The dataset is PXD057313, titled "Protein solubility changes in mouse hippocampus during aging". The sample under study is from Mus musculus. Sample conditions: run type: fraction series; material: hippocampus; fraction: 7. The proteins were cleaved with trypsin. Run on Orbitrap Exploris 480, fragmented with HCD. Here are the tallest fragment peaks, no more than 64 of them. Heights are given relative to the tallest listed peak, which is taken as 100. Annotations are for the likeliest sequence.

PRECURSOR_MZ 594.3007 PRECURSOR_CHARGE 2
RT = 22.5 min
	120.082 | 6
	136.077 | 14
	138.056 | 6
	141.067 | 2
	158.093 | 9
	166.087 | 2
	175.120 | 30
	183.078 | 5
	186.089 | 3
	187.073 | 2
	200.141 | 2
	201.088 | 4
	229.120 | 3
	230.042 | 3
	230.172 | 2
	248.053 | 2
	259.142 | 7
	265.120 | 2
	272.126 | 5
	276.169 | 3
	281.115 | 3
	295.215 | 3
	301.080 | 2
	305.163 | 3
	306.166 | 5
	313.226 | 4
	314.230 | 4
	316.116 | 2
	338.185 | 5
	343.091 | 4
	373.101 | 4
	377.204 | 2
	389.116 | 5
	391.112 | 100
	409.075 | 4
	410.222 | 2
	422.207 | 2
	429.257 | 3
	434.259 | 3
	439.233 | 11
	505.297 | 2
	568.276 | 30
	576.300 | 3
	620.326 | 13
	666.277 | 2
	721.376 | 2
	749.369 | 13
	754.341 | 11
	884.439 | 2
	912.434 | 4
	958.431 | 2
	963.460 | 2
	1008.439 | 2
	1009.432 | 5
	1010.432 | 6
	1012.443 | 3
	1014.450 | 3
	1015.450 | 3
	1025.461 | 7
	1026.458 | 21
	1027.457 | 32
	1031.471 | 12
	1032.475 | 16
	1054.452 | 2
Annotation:
* 175.12 = y1
* 276.17 = y2
* 439.23 = y3
* 568.28 = y4
* 754.34 = y6
* 434.26 = b1
* 505.30 = b2
* 620.33 = b3
* 749.37 = b4
* 912.43 = b5
* 158.09 = y1-NH3
* 259.14 = y2-NH3
* 422.21 = y3-NH3
* 666.28 = y5-NH3
* 721.38 = a4
* 884.44 = a5
* 316.12 = int ADE
* 136.08 = Y immonium
Sequence: [TMTpro]-EADEYTR
Match confidence: 0.99
Not ruled out: n/a
Bonds covered: 6 of 6; Protein's organism: Mus musculus; Precursor neutral mass: 1186.587 Da